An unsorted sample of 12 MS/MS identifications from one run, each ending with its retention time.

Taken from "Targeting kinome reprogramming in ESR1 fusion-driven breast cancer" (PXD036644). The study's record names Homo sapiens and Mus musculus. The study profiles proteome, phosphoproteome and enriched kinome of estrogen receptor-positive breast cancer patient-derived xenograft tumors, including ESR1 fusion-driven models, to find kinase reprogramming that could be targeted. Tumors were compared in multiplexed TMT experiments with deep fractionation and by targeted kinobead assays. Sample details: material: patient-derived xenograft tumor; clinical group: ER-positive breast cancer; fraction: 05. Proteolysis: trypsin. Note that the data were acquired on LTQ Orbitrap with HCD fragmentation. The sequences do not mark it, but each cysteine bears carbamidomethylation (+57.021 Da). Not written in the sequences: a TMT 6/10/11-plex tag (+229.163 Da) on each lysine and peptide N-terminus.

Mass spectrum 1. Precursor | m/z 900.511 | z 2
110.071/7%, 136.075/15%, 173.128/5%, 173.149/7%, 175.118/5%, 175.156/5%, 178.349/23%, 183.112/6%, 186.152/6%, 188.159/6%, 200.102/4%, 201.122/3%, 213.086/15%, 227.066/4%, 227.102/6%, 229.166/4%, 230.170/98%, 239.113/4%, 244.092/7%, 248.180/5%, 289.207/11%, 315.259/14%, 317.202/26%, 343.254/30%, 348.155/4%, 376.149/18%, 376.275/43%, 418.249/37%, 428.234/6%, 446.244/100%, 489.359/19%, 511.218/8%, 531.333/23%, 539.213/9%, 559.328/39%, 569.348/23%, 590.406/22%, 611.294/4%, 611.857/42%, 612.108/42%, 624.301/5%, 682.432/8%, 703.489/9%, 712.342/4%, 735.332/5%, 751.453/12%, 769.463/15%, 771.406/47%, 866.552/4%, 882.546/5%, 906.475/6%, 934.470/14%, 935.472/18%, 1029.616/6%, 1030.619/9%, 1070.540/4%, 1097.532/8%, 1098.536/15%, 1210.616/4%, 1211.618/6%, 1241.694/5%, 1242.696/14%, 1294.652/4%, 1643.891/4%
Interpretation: SELPDYYLTIK [99%]
Assigned peaks: 376.275 = y1 | 489.359 = y2 | 590.406 = y3 | 703.489 = y4 | 866.552 = y5 | 1029.616 = y6 | 1241.694 = y8 | 317.202 = b1 | 446.244 = b2 | 559.328 = b3 | 771.406 = b5 | 934.470 = b6 | 1097.532 = b7 | 1210.616 = b8 | 428.234 = b2-H2O | 289.207 = a1 | 418.249 = a2 | 531.333 = a3 | 906.475 = a6 | 213.086 = internal PD | 376.149 = internal PDY | 539.213 = internal PDYY | 136.075 = immonium Y | 230.170 = cleaved tag
Further peaks fit a co-eluting peptide: IPEISIQDMTAQVTSPSGKTHEAEIVEGENHTYCIR, charge 5, m/z 900.66; its peaks: 175.118 = y1 | 569.348 = b3 | 611.294 = y4 | 682.432 = b4 | 712.342 = y5 | 769.463 = b5 | 882.546 = b6
Recorded at 80.8 min

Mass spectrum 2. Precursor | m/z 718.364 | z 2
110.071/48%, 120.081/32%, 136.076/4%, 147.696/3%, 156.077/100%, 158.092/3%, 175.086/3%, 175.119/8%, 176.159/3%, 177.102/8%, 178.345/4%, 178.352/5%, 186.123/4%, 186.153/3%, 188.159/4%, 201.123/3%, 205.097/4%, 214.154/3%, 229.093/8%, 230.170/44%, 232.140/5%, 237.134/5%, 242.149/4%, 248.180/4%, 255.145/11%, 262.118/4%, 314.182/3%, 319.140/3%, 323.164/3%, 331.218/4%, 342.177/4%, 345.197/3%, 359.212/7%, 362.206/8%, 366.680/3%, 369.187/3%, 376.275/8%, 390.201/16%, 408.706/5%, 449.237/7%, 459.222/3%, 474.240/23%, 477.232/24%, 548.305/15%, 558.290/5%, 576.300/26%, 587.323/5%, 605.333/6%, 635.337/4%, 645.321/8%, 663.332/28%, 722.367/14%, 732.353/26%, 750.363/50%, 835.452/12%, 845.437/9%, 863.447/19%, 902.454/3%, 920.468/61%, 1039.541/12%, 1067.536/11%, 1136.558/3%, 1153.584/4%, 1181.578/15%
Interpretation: CSVSSLGFNVH [99%]
Assigned peaks: 156.077 = y1 | 255.145 = y2 | 369.187 = y3 | 390.201 = b1 | 477.232 = b2 | 576.300 = b3 | 663.332 = b4 | 750.363 = b5 | 863.447 = b6 | 920.468 = b7 | 1067.536 = b8 | 1181.578 = b9 | 237.134 = y2-H2O | 459.222 = b2-H2O | 558.290 = b3-H2O | 645.321 = b4-H2O | 732.353 = b5-H2O | 845.437 = b6-H2O | 902.454 = b7-H2O | 362.206 = a1 | 449.237 = a2 | 548.305 = a3 | 635.337 = a4 | 722.367 = a5 | 835.452 = a6 | 1039.541 = a8 | 1153.584 = a9 | 177.102 = internal GF-CO | 201.123 = internal SL | 205.097 = internal GF | 262.118 = internal FN | 319.140 = internal GFN | 110.071 = immonium H | 120.081 = immonium F | 230.170 = cleaved tag
Recorded at 55.0 min

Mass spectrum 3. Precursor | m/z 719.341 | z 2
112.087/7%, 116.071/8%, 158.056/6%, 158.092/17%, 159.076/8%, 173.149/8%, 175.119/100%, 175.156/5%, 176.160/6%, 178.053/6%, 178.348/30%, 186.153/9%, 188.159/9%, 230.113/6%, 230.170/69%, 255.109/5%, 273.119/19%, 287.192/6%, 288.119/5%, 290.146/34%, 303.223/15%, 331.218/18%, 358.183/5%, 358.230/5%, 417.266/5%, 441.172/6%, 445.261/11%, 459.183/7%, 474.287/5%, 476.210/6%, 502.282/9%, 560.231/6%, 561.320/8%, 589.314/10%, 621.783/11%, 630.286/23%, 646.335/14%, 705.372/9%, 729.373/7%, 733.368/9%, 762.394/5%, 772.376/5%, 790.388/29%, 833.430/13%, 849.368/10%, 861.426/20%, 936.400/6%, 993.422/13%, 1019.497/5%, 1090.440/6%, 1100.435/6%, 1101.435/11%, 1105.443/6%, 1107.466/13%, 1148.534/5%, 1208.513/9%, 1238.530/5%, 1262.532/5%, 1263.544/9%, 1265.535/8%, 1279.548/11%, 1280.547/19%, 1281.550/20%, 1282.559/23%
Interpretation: TNGSGSGATGEDR [99%]
Assigned peaks: 175.119 = y1 | 290.146 = y2 | 476.210 = y4 | 849.368 = y9 | 936.400 = y10 | 993.422 = y11 | 1107.466 = y12 | 331.218 = b1 | 445.261 = b2 | 502.282 = b3 | 589.314 = b4 | 646.335 = b5 | 733.368 = b6 | 790.388 = b7 | 861.426 = b8 | 1019.497 = b10 | 1148.534 = b11 | 158.092 = y1-NH3 | 273.119 = y2-NH3 | 459.183 = y4-NH3 | 560.231 = y5-NH3 | 630.286 = y6-H2O | 1090.440 = y12-NH3 | 772.376 = b7-H2O | 303.223 = a1 | 417.266 = a2 | 474.287 = a3 | 561.320 = a4 | 705.372 = a6 | 762.394 = a7 | 833.430 = a8 | 159.076 = internal TG | 230.113 = internal GAT | 288.119 = internal TGE | 112.087 = immonium R-NH3 | 230.170 = cleaved tag
Recorded at 19.7 min

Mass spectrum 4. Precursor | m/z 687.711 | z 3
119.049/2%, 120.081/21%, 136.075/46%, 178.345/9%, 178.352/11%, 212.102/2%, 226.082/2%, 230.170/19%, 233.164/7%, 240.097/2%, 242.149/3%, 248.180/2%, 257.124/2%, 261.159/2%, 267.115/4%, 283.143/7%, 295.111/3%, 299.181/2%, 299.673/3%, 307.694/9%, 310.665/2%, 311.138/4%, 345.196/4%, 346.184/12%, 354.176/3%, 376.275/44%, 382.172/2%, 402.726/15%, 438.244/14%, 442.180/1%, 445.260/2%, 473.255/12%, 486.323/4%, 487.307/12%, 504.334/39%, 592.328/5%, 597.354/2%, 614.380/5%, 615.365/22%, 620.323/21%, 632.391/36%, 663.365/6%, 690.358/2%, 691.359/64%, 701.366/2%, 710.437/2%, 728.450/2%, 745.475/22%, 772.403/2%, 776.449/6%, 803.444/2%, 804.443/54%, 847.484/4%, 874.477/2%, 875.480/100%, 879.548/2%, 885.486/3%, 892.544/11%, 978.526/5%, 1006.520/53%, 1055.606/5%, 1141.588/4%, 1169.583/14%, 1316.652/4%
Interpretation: DQFALAMYFIQQK [99%]
Assigned peaks: 376.275 = y1 | 504.334 = y2 | 632.391 = y3 | 745.475 = y4 | 892.544 = y5 | 1055.606 = y6 | 345.196 = b1 | 473.255 = b2 | 620.323 = b3 | 691.359 = b4 | 804.443 = b5 | 875.480 = b6 | 1006.520 = b7 | 1169.583 = b8 | 1316.652 = b9 | 486.323 = y2-H2O | 487.307 = y2-NH3 | 614.380 = y3-H2O | 615.365 = y3-NH3 | 728.450 = y4-NH3 | 445.260 = a2 | 592.328 = a3 | 663.365 = a4 | 776.449 = a5 | 847.484 = a6 | 978.526 = a7 | 1141.588 = a8 | 233.164 = internal FI-CO | 242.149 = internal IQ | 257.124 = internal QQ | 261.159 = internal FI | 267.115 = internal MY-CO | 283.143 = internal YF-CO | 295.111 = internal MY | 311.138 = internal YF | 442.180 = internal MYF | 120.081 = immonium F | 136.075 = immonium Y | 230.170 = cleaved tag
Recorded at 100.6 min

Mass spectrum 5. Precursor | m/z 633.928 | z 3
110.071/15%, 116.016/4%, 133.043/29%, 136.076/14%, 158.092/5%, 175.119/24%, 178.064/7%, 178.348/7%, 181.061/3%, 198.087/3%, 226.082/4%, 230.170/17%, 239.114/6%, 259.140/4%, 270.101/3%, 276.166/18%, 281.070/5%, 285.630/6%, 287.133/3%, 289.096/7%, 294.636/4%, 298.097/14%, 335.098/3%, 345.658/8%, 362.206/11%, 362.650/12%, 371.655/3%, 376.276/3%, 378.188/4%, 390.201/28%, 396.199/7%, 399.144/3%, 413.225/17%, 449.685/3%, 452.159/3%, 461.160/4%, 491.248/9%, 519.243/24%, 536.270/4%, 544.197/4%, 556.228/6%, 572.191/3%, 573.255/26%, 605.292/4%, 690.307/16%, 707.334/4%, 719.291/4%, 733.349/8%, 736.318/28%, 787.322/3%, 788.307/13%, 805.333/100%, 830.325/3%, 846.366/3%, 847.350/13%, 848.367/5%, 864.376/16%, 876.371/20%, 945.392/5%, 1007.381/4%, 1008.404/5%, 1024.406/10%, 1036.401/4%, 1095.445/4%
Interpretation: CENGDACQYCHTR [99%]
Assigned peaks: 175.119 = y1 | 276.166 = y2 | 413.225 = y3 | 573.255 = y4 | 287.133 = y4++ | 736.318 = y5 | 864.376 = y6 | 1024.406 = y7 | 1095.445 = y8 | 390.201 = b1 | 519.243 = b2 | 690.307 = b4 | 805.333 = b5 | 876.371 = b6 | 1036.401 = b7 | 158.092 = y1-NH3 | 259.140 = y2-NH3 | 396.199 = y3-NH3 | 556.228 = y4-NH3 | 719.291 = y5-NH3 | 846.366 = y6-H2O | 847.350 = y6-NH3 | 1007.381 = y7-NH3 | 787.322 = b5-H2O | 788.307 = b5-NH3 | 362.206 = a1 | 491.248 = a2 | 605.292 = a3 | 1008.404 = a7 | 239.114 = internal HT | 270.101 = internal CH-CO | 289.096 = internal CQ | 298.097 = internal CH | 399.144 = internal CHT | 452.159 = internal CQY | 461.160 = internal YCH | 110.071 = immonium H | 133.043 = immonium C(cam) | 136.076 = immonium Y | 230.170 = cleaved tag
Recorded at 24.1 min

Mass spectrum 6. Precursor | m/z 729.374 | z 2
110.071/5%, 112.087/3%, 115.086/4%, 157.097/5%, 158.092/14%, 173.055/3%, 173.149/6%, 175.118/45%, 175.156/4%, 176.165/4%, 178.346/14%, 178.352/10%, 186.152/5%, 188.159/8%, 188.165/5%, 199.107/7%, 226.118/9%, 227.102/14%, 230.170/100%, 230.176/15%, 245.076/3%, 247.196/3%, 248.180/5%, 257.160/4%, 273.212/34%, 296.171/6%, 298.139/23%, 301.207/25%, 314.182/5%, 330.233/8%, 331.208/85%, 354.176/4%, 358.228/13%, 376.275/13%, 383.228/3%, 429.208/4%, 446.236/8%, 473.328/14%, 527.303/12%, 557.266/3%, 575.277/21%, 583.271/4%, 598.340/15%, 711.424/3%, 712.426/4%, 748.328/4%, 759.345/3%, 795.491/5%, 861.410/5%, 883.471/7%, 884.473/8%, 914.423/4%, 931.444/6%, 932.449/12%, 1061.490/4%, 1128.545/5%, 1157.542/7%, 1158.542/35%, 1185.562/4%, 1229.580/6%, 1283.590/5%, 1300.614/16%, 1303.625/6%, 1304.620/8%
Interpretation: APEALGDEDGVR [99%]
Assigned peaks: 175.118 = y1 | 331.208 = y3 | 446.236 = y4 | 575.277 = y5 | 931.444 = y9 | 1157.542 = y11 | 301.207 = b1 | 527.303 = b3 | 598.340 = b4 | 711.424 = b5 | 883.471 = b7 | 158.092 = y1-NH3 | 257.160 = y2-NH3 | 314.182 = y3-NH3 | 429.208 = y4-NH3 | 557.266 = y5-H2O | 914.423 = y9-NH3 | 273.212 = a1 | 157.097 = internal GV | 173.055 = internal GD | 199.107 = internal PE-CO | 227.102 = internal PE | 245.076 = internal DE | 298.139 = internal PEA | 583.271 = internal PEALGD | 112.087 = immonium R-NH3 | 230.170 = cleaved tag | 884.473 = b7 13C
Recorded at 39.8 min

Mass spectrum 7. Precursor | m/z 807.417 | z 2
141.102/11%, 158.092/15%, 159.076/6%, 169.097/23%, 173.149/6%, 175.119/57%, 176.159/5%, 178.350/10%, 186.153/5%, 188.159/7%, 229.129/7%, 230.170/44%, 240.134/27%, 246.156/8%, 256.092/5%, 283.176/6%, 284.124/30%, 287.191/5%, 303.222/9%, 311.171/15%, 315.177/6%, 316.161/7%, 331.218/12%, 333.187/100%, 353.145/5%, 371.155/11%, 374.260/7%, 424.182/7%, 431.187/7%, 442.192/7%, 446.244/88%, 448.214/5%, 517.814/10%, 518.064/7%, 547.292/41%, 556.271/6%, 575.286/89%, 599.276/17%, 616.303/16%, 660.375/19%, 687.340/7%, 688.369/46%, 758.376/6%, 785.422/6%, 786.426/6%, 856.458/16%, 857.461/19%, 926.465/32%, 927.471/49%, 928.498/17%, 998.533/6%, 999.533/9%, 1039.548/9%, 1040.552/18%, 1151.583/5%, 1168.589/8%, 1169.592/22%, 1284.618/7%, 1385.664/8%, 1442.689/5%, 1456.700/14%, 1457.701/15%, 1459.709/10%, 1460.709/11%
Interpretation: TDELPAAAPADSAR [99%]
Assigned peaks: 175.119 = y1 | 246.156 = y2 | 333.187 = y3 | 448.214 = y4 | 616.303 = y6 | 687.340 = y7 | 758.376 = y8 | 926.465 = y10 | 1039.548 = y11 | 1168.589 = y12 | 331.218 = b1 | 446.244 = b2 | 575.286 = b3 | 688.369 = b4 | 785.422 = b5 | 856.458 = b6 | 998.533 = b8 | 158.092 = y1-NH3 | 229.129 = y2-NH3 | 315.177 = y3-H2O | 316.161 = y3-NH3 | 431.187 = y4-NH3 | 599.276 = y6-NH3 | 303.222 = a1 | 547.292 = a3 | 660.375 = a4 | 141.102 = internal PA-CO | 159.076 = internal SA | 169.097 = internal PA | 240.134 = internal PAA | 284.124 = internal PAD | 311.171 = internal PAAA | 371.155 = internal PADS | 442.192 = internal PADSA | 230.170 = cleaved tag
Recorded at 40.9 min

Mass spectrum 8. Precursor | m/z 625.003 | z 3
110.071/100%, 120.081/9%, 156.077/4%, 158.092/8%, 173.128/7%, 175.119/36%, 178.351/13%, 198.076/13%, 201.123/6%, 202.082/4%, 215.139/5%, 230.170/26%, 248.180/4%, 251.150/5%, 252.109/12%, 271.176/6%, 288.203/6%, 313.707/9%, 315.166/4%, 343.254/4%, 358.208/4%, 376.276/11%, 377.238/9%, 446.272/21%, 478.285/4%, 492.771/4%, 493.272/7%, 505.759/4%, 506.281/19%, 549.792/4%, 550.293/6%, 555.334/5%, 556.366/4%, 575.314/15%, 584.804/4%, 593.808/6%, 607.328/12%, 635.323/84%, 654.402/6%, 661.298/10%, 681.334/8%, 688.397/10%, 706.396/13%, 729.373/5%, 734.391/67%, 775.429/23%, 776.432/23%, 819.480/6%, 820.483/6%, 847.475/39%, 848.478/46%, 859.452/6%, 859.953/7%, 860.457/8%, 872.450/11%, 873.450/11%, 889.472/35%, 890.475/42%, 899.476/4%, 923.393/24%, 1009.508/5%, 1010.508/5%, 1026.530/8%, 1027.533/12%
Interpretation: FEEVLHNSIEASLR [99%]
Assigned peaks: 175.119 = y1 | 288.203 = y2 | 446.272 = y4 | 575.314 = y5 | 688.397 = y6 | 775.429 = y7 | 889.472 = y8 | 1026.530 = y9 | 377.238 = b1 | 506.281 = b2 | 635.323 = b3 | 734.391 = b4 | 847.475 = b5 | 492.771 = b6++ | 549.792 = b7++ | 158.092 = y1-NH3 | 271.176 = y2-NH3 | 358.208 = y3-NH3 | 872.450 = y8-NH3 | 1009.508 = y9-NH3 | 478.285 = a2 | 607.328 = a3 | 706.396 = a4 | 819.480 = a5 | 173.128 = internal SI-CO | 201.123 = internal SI | 202.082 = internal NS | 251.150 = internal LH | 252.109 = internal HN | 315.166 = internal NSI | 110.071 = immonium H | 120.081 = immonium F | 230.170 = cleaved tag | 776.432 = y7 13C | 820.483 = a5 13C | 873.450 = y8-NH3 13C | 1010.508 = y9-NH3 13C
Recorded at 78.9 min

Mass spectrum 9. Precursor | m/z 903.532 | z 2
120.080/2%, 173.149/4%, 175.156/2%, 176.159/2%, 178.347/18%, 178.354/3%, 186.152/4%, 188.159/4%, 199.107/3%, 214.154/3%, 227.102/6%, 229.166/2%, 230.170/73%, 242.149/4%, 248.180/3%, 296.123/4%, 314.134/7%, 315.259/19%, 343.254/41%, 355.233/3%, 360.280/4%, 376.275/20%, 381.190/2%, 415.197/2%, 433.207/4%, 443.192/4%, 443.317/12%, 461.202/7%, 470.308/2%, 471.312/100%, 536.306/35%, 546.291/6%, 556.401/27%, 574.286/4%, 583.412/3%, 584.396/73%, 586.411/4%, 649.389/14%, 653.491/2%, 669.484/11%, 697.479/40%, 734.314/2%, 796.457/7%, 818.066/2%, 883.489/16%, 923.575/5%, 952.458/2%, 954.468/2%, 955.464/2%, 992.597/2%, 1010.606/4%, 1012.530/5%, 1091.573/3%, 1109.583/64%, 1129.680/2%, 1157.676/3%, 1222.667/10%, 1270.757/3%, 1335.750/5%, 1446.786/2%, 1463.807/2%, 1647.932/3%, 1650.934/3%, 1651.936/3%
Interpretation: LQLLPESFICK [99%]
Assigned peaks: 376.275 = y1 | 536.306 = y2 | 649.389 = y3 | 796.457 = y4 | 883.489 = y5 | 1012.530 = y6 | 1109.583 = y7 | 1222.667 = y8 | 1335.750 = y9 | 1463.807 = y10 | 343.254 = b1 | 471.312 = b2 | 584.396 = b3 | 697.479 = b4 | 923.575 = b6 | 1010.606 = b7 | 1157.676 = b8 | 1270.757 = b9 | 1091.573 = y7-H2O | 546.291 = y7-H2O++ | 1446.786 = y10-NH3 | 992.597 = b7-H2O | 315.259 = a1 | 443.317 = a2 | 556.401 = a3 | 669.484 = a4 | 1129.680 = a8 | 199.107 = internal PE-CO | 214.154 = internal QL-CO | 227.102 = internal PE | 242.149 = internal QL | 296.123 = internal PES-H2O | 314.134 = internal PES | 355.233 = internal QLL | 461.202 = internal PESF | 574.286 = internal PESFI | 734.314 = internal PESFIC | 120.080 = immonium F | 230.170 = cleaved tag
Recorded at 97.6 min

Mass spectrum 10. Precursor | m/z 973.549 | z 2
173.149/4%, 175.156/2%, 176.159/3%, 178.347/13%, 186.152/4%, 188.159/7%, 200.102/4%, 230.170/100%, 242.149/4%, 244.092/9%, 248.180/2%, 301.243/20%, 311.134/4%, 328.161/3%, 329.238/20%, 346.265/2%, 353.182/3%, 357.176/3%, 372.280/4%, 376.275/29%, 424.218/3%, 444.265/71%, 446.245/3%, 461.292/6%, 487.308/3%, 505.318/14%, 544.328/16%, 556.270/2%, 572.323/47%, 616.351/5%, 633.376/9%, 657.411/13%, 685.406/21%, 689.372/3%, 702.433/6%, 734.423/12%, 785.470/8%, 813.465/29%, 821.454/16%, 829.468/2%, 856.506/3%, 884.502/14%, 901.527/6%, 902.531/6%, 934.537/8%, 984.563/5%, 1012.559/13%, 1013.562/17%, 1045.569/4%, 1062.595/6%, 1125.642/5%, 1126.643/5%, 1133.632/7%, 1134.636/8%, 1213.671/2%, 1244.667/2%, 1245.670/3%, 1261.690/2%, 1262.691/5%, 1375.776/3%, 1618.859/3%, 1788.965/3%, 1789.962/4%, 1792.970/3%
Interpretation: VDQLQAQLSTQEK [99%]
Assigned peaks: 376.275 = y1 | 505.318 = y2 | 633.376 = y3 | 734.423 = y4 | 821.454 = y5 | 934.537 = y6 | 1062.595 = y7 | 1133.632 = y8 | 1261.690 = y9 | 329.238 = b1 | 444.265 = b2 | 572.323 = b3 | 685.406 = b4 | 813.465 = b5 | 884.502 = b6 | 1012.559 = b7 | 1125.642 = b8 | 487.308 = y2-H2O | 616.351 = y3-NH3 | 1045.569 = y7-NH3 | 1244.667 = y9-NH3 | 301.243 = a1 | 544.328 = a3 | 657.411 = a4 | 785.470 = a5 | 856.506 = a6 | 984.563 = a7 | 200.102 = internal QA | 242.149 = internal QL | 244.092 = internal DQ | 328.161 = internal QAQ | 357.176 = internal DQL | 230.170 = cleaved tag | 1126.643 = b8 13C | 1134.636 = y8 13C | 1245.670 = y9-NH3 13C
Recorded at 59.4 min

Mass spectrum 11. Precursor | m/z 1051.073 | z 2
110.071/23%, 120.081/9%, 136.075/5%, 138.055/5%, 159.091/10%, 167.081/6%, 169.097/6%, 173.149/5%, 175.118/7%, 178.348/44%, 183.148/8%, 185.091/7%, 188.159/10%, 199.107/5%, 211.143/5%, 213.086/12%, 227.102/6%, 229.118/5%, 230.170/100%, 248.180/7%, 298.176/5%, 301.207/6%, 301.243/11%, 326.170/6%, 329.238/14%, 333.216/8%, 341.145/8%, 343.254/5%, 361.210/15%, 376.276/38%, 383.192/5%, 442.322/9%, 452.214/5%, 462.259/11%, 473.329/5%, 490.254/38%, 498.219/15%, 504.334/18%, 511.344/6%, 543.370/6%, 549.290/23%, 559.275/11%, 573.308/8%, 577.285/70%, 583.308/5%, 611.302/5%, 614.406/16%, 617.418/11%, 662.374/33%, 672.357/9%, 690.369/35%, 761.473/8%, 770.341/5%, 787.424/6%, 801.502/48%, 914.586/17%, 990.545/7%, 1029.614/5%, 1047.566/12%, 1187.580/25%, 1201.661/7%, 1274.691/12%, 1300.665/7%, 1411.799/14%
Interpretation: MESLPLGDDLPSLQK [90%]
Assigned peaks: 376.276 = y1 | 504.334 = y2 | 617.418 = y3 | 801.502 = y5 | 914.586 = y6 | 1029.614 = y7 | 1201.661 = y9 | 1411.799 = y11 | 361.210 = b1 | 490.254 = b2 | 577.285 = b3 | 690.369 = b4 | 787.424 = b5 | 1187.580 = b9 | 1300.665 = b10 | 559.275 = b3-H2O | 672.357 = b4-H2O | 333.216 = a1 | 462.259 = a2 | 549.290 = a3 | 662.374 = a4 | 167.081 = internal PS-H2O | 183.148 = internal LP-CO | 185.091 = internal PS | 211.143 = internal LP | 229.118 = internal DL | 298.176 = internal SLP | 326.170 = internal DLP | 383.192 = internal PLGD | 498.219 = internal PLGDD | 611.302 = internal PLGDDL | 230.170 = cleaved tag
Recorded at 89.6 min

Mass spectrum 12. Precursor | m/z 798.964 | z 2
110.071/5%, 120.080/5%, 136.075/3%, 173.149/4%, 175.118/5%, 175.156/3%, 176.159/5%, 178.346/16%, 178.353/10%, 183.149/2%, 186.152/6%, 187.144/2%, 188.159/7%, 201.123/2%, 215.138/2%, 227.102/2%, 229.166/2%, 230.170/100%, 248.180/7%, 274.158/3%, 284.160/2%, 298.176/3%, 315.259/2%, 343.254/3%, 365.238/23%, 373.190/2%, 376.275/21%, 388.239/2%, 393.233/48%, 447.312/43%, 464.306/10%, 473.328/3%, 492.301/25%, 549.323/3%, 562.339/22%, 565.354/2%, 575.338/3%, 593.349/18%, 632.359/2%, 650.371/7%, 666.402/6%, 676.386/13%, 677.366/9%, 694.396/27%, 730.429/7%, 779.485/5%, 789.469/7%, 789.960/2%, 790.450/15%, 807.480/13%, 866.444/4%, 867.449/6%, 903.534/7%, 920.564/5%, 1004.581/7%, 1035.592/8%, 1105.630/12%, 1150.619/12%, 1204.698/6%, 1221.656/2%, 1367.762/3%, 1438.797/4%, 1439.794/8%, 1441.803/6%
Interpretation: YVTTILDDAK [99%]
Assigned peaks: 376.275 = y1 | 447.312 = y2 | 562.339 = y3 | 677.366 = y4 | 790.450 = y5 | 903.534 = y6 | 1004.581 = y7 | 1105.630 = y8 | 1204.698 = y9 | 393.233 = b1 | 492.301 = b2 | 593.349 = b3 | 694.396 = b4 | 807.480 = b5 | 920.564 = b6 | 1035.592 = b7 | 1150.619 = b8 | 1221.656 = b9 | 575.338 = b3-H2O | 676.386 = b4-H2O | 789.469 = b5-H2O | 365.238 = a1 | 464.306 = a2 | 565.354 = a3 | 666.402 = a4 | 779.485 = a5 | 789.960 = prec-H2O++ | 187.144 = internal TI-CO | 201.123 = internal VT | 215.138 = internal TI | 136.075 = immonium Y | 230.170 = cleaved tag
Recorded at 75.3 min